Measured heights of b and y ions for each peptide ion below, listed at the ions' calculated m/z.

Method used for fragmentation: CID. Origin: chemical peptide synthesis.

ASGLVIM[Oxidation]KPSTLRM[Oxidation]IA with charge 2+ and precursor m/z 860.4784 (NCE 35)
- (428.250 143) (b5)
- (541.334 143) (b6)
- (646.857 71) (y11^2)
- (688.370 143) (b7)
- (752.933 71) (y13^2)
- (781.444 71) (y14^2)
- (807.439 143) (y7)
- (815.955 214) (b15^2)
- (816.465 214) (b8)
- (904.492 999) (y8)
- (1032.587 285) (y9)
- (1179.622 214) (y10)
- (1292.707 214) (y11)

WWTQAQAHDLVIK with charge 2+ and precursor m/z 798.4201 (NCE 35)
- (260.197 125) (y2)
- (359.265 100) (y3)
- (373.166 200) (b2)
- (398.240 25) (y7^2)
- (472.349 250) (y4)
- (474.214 125) (b3)
- (497.788 125) (y9^2)
- (505.236 25) (b8^2)
- (561.817 150) (y10^2)
- (587.376 225) (y5)
- (602.272 75) (b4)
- (612.341 949) (y11^2)
- (619.291 125) (b10^2)
- (668.825 175) (b11^2)
- (673.309 150) (b5)
- (705.380 350) (y12^2)
- (724.435 699) (y6)
- (725.367 350) (b12^2)
- (872.405 125) (b7)
- (923.531 500) (y8)
- (994.568 624) (y9)
- (1009.464 150) (b8)
- (1122.627 350) (y10)
- (1124.491 624) (b9)
- (1223.674 999) (y11)
- (1237.575 150) (b10)
- (1336.643 500) (b11)
- (1449.727 325) (b12)

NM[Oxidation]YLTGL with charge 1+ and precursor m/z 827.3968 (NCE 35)
- (262.086 160) (b2)
- (290.171 20) (y3)
- (403.255 20) (y4)
- (425.149 889) (b3)
- (538.233 999) (b4)
- (566.318 340) (y5)
- (639.281 939) (b5)
- (696.302 749) (b6)
- (713.354 50) (y6)

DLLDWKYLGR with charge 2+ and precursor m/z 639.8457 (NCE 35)
- (229.118 337) (b2)
- (232.140 39) (y2)
- (342.202 182) (b3)
- (345.224 493) (y3)
- (411.735 402) (y6^2)
- (457.229 649) (b4)
- (467.737 52) (b7^2)
- (469.248 324) (y7^2)
- (508.288 895) (y4)
- (524.279 52) (b8^2)
- (525.790 999) (y8^2)
- (582.332 675) (y9^2)
- (643.309 52) (b5)
- (771.404 52) (b6)
- (822.462 973) (y6)
- (934.467 26) (b7)
- (937.489 610) (y7)
- (1050.573 156) (y8)

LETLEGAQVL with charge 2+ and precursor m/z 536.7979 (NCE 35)
- (231.170 189) (y2)
- (243.134 108) (b2)
- (344.182 81) (b3)
- (359.229 486) (y3)
- (430.266 108) (y4)
- (457.266 810) (b4)
- (487.287 729) (y5)
- (586.308 702) (b5)
- (616.330 351) (y6)
- (643.330 108) (b6)
- (714.367 621) (b7)
- (729.414 81) (y7)
- (830.462 54) (y8)
- (842.425 567) (b8)
- (941.494 999) (b9)

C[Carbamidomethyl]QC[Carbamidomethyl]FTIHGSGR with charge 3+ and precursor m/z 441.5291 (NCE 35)
- (175.119 30) (y1)
- (257.130 313) (y5^2)
- (289.096 134) (b2)
- (313.672 104) (y6^2)
- (319.172 30) (y3)
- (364.196 224) (y7^2)
- (376.194 388) (y4)
- (449.127 30) (b3)
- (474.197 119) (b7^2)
- (502.707 30) (b8^2)
- (513.253 209) (y5)
- (517.745 999) (y9^2)
- (574.734 30) (b10^2)
- (581.775 45) (y10^2)
- (596.196 15) (b4)
- (626.337 30) (y6)
- (697.243 60) (b5)
- (727.385 30) (y7)
- (810.327 30) (b6)

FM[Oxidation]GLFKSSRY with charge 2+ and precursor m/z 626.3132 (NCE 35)
- (295.111 166) (b2)
- (352.133 250) (b3)
- (425.214 166) (y3)
- (465.217 166) (b4)
- (479.261 583) (y8^2)
- (512.246 749) (y4)
- (535.776 999) (b9^2)
- (552.779 250) (y9^2)
- (612.285 166) (b5)
- (640.341 416) (y5)
- (787.410 749) (y6)
- (900.494 83) (y7)
- (957.515 666) (y8)

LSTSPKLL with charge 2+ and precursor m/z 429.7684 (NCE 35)
- (201.123 583) (b2)
- (245.186 166) (y2)
- (329.710 83) (y6^2)
- (470.334 333) (y4)
- (557.366 250) (y5)
- (658.413 999) (y6)
- (727.435 500) (b7)
- (745.445 83) (y7)

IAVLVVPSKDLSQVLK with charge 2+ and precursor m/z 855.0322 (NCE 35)
- (284.197 70) (b3)
- (397.281 90) (b4)
- (454.302 20) (b9^2)
- (496.349 160) (b5)
- (557.827 50) (y10^2)
- (574.356 10) (y5)
- (595.418 80) (b6)
- (607.361 40) (y11^2)
- (656.895 30) (y12^2)
- (675.903 20) (b13^2)
- (687.440 90) (y6)
- (713.437 70) (y13^2)
- (725.437 20) (b14^2)
- (762.972 90) (y14^2)
- (779.503 10) (b8)
- (798.490 30) (y15^2)
- (802.467 40) (y7)
- (930.562 20) (y8)
- (1017.594 20) (y9)
- (1022.624 60) (b10)
- (1114.647 999) (y10)
- (1135.708 20) (b11)
- (1213.715 340) (y11)
- (1312.783 130) (y12)
- (1350.799 20) (b13)
- (1425.868 30) (y13)
- (1449.868 40) (b14)
- (1562.952 20) (b15)

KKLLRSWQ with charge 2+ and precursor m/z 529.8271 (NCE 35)
- (242.186 10) (b4^2)
- (257.197 60) (b2)
- (333.156 20) (y2)
- (345.190 40) (y5^2)
- (370.281 50) (b3)
- (401.732 10) (y6^2)
- (420.188 10) (y3)
- (456.793 220) (b7^2)
- (465.780 699) (y7^2)
- (483.365 40) (b4)
- (576.289 120) (y4)
- (639.466 160) (b5)
- (689.373 330) (y5)
- (726.498 30) (b6)
- (802.457 999) (y6)
- (912.578 270) (b7)
- (930.552 549) (y7)

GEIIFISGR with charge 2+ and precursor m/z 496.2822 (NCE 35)
- (187.071 120) (b2)
- (232.140 210) (y2)
- (290.166 30) (y5^2)
- (300.155 420) (b3)
- (319.172 370) (y3)
- (403.250 270) (y7^2)
- (413.239 529) (b4)
- (432.257 450) (y4)
- (560.308 310) (b5)
- (579.325 999) (y5)
- (673.392 320) (b6)
- (692.409 549) (y6)
- (760.424 240) (b7)
- (805.493 150) (y7)
- (817.445 10) (b8)